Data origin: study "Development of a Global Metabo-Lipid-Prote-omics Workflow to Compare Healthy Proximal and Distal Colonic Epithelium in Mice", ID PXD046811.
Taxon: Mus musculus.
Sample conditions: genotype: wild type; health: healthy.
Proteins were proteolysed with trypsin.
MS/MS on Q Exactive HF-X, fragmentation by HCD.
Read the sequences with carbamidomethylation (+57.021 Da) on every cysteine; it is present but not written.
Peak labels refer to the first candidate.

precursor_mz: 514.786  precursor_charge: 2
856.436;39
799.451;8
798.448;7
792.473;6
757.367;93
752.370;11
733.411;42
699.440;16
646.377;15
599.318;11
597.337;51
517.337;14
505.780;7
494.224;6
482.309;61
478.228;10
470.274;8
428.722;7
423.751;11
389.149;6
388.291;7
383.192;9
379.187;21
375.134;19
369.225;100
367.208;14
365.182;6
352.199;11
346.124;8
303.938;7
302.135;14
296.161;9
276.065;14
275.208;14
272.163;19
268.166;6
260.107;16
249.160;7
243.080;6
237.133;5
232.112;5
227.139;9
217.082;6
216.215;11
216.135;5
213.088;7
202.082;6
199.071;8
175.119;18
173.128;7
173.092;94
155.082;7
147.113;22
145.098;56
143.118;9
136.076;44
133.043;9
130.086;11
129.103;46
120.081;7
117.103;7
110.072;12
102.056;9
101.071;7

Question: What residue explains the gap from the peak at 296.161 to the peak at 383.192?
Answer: Delta = 87.031; match: serine (S) (residue mass 87.032).

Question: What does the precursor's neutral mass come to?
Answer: 1027.557 Da, from (m/z − 1.00728) × 2.

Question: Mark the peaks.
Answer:
147.113	y1 +K
275.208	y2 +K
388.291	y3 +I
517.337	y4 +E
646.377	y5 +E
733.411	y6 +S
367.208	y6++
423.751	y7++ +L
296.161	b3 +(pyro)-QAL
383.192	b4 +S
129.103	y1-H2O
130.086	y1-NH3
365.182	b4-H2O
494.224	b5-H2O
155.082	a2
268.166	a3
505.780	prec-H2O++
101.071	imm Q
102.056	imm E

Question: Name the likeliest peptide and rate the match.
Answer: (pyro)-QALSEEIKK (prob. 0.99)
Probable second peptide in the scan: TAVCDIPPR [z=2] - b2 173.092, y1 175.119, b3 272.163, y3 369.225, y4 482.309, y5 597.337, y6 757.367, y7 856.436